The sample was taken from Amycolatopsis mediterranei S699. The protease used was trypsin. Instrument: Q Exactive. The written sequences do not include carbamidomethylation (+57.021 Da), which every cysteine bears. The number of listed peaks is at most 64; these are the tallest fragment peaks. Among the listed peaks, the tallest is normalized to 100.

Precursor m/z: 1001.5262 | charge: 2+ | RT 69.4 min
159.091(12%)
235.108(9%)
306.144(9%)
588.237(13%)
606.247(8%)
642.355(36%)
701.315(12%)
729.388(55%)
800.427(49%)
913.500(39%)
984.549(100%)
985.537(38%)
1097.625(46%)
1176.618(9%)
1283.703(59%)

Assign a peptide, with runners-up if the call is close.
1. SFAADGGLWIALASPAAVER | almost certain

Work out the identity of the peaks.
159.091 -> Imm-W | 235.108 -> b2 | 306.144 -> b3 | 588.237 -> b7-18 | 606.247 -> b7 | 642.355 -> y6 | 701.315 -> b8-18 | 729.388 -> y7 | 800.427 -> y8 | 913.500 -> y9 | 984.549 -> y10 | 1097.625 -> y11 | 1283.703 -> y12

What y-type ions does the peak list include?
y6, y7, y8, y9, y10, y11 and y12.

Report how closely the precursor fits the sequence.
m/z (calc) = 1001.5233; error = +2.9 ppm.